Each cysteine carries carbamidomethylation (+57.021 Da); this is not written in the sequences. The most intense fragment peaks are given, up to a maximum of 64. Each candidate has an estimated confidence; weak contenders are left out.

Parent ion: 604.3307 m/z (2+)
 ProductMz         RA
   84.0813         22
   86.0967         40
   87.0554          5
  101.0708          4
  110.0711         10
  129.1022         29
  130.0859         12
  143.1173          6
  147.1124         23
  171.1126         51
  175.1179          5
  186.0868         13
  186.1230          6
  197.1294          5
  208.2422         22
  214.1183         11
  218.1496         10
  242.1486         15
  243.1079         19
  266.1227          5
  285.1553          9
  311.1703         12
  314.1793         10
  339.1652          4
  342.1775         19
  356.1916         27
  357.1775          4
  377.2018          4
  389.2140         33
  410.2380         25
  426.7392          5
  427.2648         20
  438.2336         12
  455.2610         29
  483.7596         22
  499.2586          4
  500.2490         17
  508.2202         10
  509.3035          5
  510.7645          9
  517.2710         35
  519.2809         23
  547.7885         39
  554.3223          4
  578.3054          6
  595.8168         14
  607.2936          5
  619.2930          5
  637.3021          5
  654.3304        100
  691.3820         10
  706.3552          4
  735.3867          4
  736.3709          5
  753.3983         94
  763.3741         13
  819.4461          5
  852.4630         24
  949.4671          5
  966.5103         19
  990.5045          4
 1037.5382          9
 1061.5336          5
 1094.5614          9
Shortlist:
1. LGANVVHQGNAK, probability 99%
PTMs: none
Molecular formula: C51H86N18O16
Calculated mass: 1206.6469 Da
Precursor mass error: -0.1 ppm
Backbone bonds with an ion: 10 of 11
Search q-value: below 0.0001
Source protein: Ribonuclease J (rnj, A0A9R0UBD9)
Protein positions: 343-354
Order not shown by the fragments: G9-N10
Peak assignments: [(84.0813, "immonium K-NH3"), (86.0967, "immonium L/I"), (87.0554, "immonium N"), (101.0708, "immonium Q"), (110.0711, "immonium H"), (129.1022, "y(1)-H2O"), (130.0859, "y(1)-NH3"), (143.1173, "a(2)"), (147.1124, "y(1)"), (171.1126, "b(2)"), (186.0868, "internal AN"), (186.1230, "internal NV-CO"), (214.1183, "internal NV"), (218.1496, "y(2)"), (242.1486, "b(3)"), (243.1079, "internal GAN"), (266.1227, "internal HQ"), (285.1553, "internal ANV"), (314.1793, "y(3)-H2O"), (339.1652, "b(4)-NH3"), (342.1775, "internal GANV"), (356.1916, "b(4)"), (377.2018, "y(7)++"), (389.2140, "y(4)"), (426.7392, "y(8)++"), (427.2648, "a(5)"), (438.2336, "b(5)-NH3"), (455.2610, "b(5)"), (483.7596, "y(9)++"), (500.2490, "y(5)-NH3"), (510.7645, "y(10)-NH3++"), (517.2710, "y(5)"), (519.2809, "y(10)++"), (547.7885, "y(11)++"), (554.3223, "b(6)"), (595.8168, "parent-NH3++"), (637.3021, "y(6)-NH3"), (654.3304, "y(6)"), (691.3820, "b(7)"), (736.3709, "y(7)-NH3"), (753.3983, "y(7)"), (819.4461, "b(8)"), (852.4630, "y(8)"), (966.5103, "y(9)"), (990.5045, "b(10)"), (1037.5382, "y(10)"), (1061.5336, "b(11)"), (1094.5614, "y(11)")]

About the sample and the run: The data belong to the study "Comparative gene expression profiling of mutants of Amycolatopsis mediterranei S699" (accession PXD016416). The sample under study is from Amycolatopsis mediterranei S699. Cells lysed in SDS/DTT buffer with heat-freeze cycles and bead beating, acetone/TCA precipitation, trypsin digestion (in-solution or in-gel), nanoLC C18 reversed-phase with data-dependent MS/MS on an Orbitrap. Enzyme: trypsin. Spectra were acquired on Q Exactive.